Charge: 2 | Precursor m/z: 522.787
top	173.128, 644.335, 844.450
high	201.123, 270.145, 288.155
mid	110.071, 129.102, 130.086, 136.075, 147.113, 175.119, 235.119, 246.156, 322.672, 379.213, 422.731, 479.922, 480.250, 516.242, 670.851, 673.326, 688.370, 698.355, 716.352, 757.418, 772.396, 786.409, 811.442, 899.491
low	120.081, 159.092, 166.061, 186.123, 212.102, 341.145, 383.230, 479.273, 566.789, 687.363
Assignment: SLSLPERDK [almost certain, 99%]
Bonds covered: 5 of 8
Protein: Utrophin (UTRN, P46939)
Organism: Homo sapiens
Order not shown by the fragments: P5-D8
Annotated peaks:
mz,ion
129.102,y1-H2O+
130.086,y1-NH3+
147.113,y1+
173.128,a2+
201.123,b2+
270.145,b3-H2O+
288.155,b3+
322.672,y5++
379.213,y6++
383.230,b4-H2O+
422.731,y7++
479.273,y8++
644.335,y5+
757.418,y6+
844.450,y7+

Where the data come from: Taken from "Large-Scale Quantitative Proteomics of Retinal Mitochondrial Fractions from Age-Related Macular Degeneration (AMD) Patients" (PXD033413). This sample is of Homo sapiens origin. The sample: material: retinal pigment epithelium, organelle-enriched fraction; clinical group: no AMD (Minnesota Grading System stage 1). Digestion: trypsin. Spectra from Orbitrap Fusion Lumos.